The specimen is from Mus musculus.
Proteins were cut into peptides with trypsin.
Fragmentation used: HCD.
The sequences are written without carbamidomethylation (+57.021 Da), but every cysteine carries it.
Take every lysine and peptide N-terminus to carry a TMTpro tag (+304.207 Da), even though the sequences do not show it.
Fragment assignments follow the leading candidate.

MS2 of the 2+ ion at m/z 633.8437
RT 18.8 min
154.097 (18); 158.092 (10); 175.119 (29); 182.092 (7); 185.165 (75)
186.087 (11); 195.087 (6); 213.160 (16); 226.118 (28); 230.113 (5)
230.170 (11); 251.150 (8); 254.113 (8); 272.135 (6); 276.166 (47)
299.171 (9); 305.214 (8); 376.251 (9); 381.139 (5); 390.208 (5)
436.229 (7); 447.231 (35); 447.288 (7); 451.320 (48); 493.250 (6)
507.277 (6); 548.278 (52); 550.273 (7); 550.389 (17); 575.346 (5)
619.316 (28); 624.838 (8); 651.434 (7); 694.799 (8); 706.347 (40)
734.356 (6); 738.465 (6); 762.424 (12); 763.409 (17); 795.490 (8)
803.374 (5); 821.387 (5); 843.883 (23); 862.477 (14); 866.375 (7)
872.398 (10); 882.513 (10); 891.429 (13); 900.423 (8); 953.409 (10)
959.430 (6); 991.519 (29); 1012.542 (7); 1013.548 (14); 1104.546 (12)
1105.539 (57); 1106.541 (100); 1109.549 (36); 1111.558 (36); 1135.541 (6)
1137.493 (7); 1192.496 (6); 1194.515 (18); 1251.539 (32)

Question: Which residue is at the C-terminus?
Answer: It is arginine (R).

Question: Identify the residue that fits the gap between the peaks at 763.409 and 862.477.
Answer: Taking the difference yields 99.068, in agreement with valine (V), residue mass 99.068.

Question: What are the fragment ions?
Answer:
  158.092 y(1)-NH3
  175.119 y(1)
  276.166 y(2)
  305.214 cleaved tag
  376.251 b(1)
  447.288 b(2)
  575.346 b(3)
  624.838 precursor-H2O++
  763.409 b(5)
  803.374 y(7)-NH3
  862.477 b(6)
  891.429 y(8)
  991.519 b(7)

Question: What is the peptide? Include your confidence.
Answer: AAQGMVETR
Match probability: 99%
Next best: none close

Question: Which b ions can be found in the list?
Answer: b1, b2, b3, b5, b6 and b7.

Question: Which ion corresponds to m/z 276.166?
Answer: Assignment for m/z 276.166: y(2), i.e. the last 2 residues (TR), charge 1+.

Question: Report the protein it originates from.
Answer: Guanine nucleotide-binding protein subunit alpha-13 (Gna13, P27601), residues 132 to 140.

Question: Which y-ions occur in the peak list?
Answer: y1, y2 and y8.